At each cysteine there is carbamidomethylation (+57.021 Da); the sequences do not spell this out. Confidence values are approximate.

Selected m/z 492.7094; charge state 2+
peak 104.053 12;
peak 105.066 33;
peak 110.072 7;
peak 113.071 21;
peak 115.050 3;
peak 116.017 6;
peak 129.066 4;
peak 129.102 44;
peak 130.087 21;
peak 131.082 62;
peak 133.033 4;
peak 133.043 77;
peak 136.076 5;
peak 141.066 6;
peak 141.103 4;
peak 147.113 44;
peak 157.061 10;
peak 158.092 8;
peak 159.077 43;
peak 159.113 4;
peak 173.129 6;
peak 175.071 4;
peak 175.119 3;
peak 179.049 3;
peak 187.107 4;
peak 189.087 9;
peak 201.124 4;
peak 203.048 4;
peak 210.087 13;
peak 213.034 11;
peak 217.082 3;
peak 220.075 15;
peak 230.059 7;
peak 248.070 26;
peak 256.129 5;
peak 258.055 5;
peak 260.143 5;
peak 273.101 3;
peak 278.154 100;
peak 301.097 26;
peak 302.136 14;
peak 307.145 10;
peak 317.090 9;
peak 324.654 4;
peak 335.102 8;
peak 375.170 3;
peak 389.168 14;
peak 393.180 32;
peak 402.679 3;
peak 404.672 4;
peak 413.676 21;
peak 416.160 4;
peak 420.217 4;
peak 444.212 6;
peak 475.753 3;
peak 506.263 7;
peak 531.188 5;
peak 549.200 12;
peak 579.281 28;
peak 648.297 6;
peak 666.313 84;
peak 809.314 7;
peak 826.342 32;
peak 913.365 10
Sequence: ASCSSVDMK [near certain, 99%]
Calculated mass: 983.4052 Da | Share of listed intensity explained: 77% | Source protein: Complement C5 isoform X1 (c5, A0A1S3PRG9) | Residues: 1619-1627 | Species: Salmo salar | Order not fixed by the main ion series: A1-S2, S5-V6
Identified fragments:
- 104.053: imm(M)
- 129.102: y1-18
- 130.087: y1-17
- 131.082: a2
- 133.043: imm(C(cam))
- 141.066: b2-18
- 147.113: y1
- 157.061: int. SS-18
- 159.077: b2
- 159.113: int. SV-28
- 175.071: int. SS
- 187.107: int. SV
- 220.075: int. SC-28
- 230.059: int. SC-18
- 248.070: int. SC
- 260.143: y2-18
- 278.154: y2
- 301.097: b3-18
- 302.136: int. SVD
- 317.090: int. SCS-18
- 324.654: y6-18(2+)
- 335.102: int. SCS
- 375.170: y3-18
- 389.168: int. SSVD
- 393.180: y3
- 404.672: y7-18(2+)
- 413.676: y7(2+)
- 579.281: y5
- 648.297: y6-18
- 666.313: y6
- 809.314: y7-17
- 826.342: y7

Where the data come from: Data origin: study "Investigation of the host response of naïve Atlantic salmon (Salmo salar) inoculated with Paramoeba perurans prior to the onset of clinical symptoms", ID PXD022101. Material from Salmo salar was analysed. The digest was prepared with trypsin. Which instrument and fragmentation? Q Exactive and HCD.